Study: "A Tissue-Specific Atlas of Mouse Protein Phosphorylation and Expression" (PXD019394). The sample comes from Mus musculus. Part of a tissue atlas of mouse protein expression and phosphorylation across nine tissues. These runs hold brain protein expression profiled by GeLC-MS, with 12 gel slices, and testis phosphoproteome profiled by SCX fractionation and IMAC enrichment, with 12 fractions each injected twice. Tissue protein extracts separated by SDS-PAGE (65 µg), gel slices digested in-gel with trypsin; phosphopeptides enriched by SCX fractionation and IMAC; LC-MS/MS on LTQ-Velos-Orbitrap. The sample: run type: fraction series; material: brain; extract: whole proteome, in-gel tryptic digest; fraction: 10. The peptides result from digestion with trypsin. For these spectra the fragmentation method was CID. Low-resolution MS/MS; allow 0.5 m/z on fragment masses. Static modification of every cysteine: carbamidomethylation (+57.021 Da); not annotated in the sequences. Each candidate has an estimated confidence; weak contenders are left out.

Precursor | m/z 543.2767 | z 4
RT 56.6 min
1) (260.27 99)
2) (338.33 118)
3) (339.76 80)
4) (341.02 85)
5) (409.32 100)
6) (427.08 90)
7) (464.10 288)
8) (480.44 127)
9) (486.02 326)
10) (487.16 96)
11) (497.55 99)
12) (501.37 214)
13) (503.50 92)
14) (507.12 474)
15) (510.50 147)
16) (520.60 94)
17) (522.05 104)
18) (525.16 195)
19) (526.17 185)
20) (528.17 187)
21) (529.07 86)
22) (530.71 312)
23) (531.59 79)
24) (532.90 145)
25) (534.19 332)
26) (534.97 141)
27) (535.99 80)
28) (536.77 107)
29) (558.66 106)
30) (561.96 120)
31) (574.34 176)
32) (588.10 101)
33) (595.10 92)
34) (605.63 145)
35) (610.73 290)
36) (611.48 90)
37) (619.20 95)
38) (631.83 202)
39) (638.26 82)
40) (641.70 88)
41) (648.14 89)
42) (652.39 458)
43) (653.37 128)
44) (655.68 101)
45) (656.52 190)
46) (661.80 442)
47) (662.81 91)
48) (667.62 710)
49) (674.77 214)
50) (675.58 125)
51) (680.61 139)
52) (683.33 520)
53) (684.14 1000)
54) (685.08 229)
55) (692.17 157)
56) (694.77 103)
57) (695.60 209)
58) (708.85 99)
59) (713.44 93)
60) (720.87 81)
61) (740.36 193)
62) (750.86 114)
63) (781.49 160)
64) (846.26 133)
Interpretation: AVGLISHVLEQNQEGDAAYR (99%)
Modified residues: none
Chemical formula: C93H148N28O32
Mass error: -1.7 ppm
Intensity explained: 22%
Bonds covered: 10 of 19
Taxon: Mus musculus
Interpreted peaks:
338.33  y2
409.32  y3
480.44  y4
595.10  y5
652.39  y6
781.49  y7
667.62  y18^3
339.76  b7^2
510.50  b10^2
574.34  b11^2
695.60  b13^2
846.26  b16^2
653.37  y6 M+1